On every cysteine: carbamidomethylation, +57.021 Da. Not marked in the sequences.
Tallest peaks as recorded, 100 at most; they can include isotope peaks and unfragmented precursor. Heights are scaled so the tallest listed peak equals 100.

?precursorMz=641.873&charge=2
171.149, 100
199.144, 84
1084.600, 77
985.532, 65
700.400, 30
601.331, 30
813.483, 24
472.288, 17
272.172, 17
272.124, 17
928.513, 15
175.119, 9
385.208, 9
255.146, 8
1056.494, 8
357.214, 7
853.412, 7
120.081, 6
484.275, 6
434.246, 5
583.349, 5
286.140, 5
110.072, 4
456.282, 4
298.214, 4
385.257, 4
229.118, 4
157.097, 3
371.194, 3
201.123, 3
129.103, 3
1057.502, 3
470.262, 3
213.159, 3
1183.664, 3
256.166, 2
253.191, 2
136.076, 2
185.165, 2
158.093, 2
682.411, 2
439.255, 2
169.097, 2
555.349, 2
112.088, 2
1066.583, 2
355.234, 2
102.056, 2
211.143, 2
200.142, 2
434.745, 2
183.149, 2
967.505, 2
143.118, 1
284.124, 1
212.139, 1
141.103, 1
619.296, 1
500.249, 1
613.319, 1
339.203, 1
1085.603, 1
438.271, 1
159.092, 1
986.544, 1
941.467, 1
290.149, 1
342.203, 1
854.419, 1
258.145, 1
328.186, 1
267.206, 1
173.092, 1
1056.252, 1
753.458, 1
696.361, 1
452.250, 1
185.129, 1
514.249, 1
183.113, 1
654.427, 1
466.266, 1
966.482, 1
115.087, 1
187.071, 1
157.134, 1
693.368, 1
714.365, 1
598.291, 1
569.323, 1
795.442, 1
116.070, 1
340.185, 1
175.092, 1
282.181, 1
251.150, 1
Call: VVVGDLVESLPR (99%)
Modifications: none; Chemical formula: C57H99N15O18; Calculated mass: 1281.7293 Da; Intensity explained: 86%; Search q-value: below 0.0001; Precursor neutral mass: 1281.731 Da
Fragment assignments: 175.119 y1+ +R, 272.172 y2+ +P, 385.257 y3+ +L, 472.288 y4+ +S, 601.331 y5+ +E, 700.400 y6+ +V, 813.483 y7+ +L, 928.513 y8+ +D, 985.532 y9+ +G, 1084.600 y10+ +V, 1183.664 y11+ +V, 199.144 b2+ +VV, 298.214 b3+ +V, 355.234 b4+ +G, 470.262 b5+ +D, 583.349 b6+ +L, 682.411 b7+ +V, 158.093 y1-NH3+, 255.146 y2-NH3+, 1066.583 y10-H2O+, 452.250 b5-H2O+, 171.149 a2+, 555.349 a6+, 129.103 int VG-CO, 157.097 int VG, 183.113 int SL-H2O, 183.149 int LP-CO, 185.165 int LV-CO, 201.123 int SL, 211.143 int LP, 213.159 int LV, 229.118 int DL, 256.166 int VVG, 272.124 int VGD, 286.140 int GDL, 328.186 int DLV, 342.203 int LVE, 371.194 int VVGD, 385.208 int VGDL, 102.056 imm. E, 112.088 imm. R-NH3, 986.544 y9+ M+1, 1085.603 y10+ M+1

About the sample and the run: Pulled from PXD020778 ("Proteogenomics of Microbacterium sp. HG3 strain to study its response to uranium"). The specimen is from Microbacterium sp. Conditions of this sample: strain: HG3. For digestion, trypsin was used. Instrument used: Q Exactive HF.